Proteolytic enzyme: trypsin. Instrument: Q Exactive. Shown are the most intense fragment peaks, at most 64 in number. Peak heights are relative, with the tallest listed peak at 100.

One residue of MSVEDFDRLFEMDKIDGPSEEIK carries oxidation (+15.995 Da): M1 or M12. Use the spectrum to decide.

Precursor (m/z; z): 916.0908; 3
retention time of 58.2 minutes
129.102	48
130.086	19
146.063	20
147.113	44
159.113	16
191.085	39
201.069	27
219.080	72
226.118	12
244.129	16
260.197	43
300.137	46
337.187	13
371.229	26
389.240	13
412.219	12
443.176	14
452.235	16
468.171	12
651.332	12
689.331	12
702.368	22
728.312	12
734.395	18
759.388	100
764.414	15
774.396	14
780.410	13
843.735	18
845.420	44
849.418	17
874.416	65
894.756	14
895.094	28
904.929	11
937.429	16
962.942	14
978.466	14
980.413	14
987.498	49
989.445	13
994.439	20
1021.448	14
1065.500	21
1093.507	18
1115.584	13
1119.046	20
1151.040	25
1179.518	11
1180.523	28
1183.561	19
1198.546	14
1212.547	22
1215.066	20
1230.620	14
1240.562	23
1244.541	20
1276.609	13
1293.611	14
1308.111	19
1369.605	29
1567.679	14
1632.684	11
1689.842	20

The modification resides on M12; written in full, MSVEDFDRLFEM[+15.9949]DKIDGPSEEIK. Placement on M12 fits b2 at 219.080, b10 at 1240.562 and b11 at 1369.605; placement on M1 does not.

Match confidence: 99%
Annotation: y1-H2O = 129.102, y1-NH3 = 130.086, y1 = 147.113, a2 = 191.085, b2-H2O = 201.069, b2 = 219.080, internal DK = 244.129, y2 = 260.197, b3-H2O = 300.137, y3-H2O = 371.229, y3 = 389.240, internal PSEE = 443.176, y12++ = 689.331, y6 = 702.368, y7 = 759.388, y8 = 874.416, precursor-CH4SO+++ = 894.756, precursor-CH4SO+++ M+1 = 895.094, b8 = 980.413, y9 = 987.498, b16++ = 994.439, a9 = 1065.500, b9 = 1093.507, y10 = 1115.584, b20++ = 1179.518, y20++ = 1215.066, y11 = 1230.620, b10 = 1240.562, y22++ = 1308.111, b11 = 1369.605, b13-CH4SO = 1567.679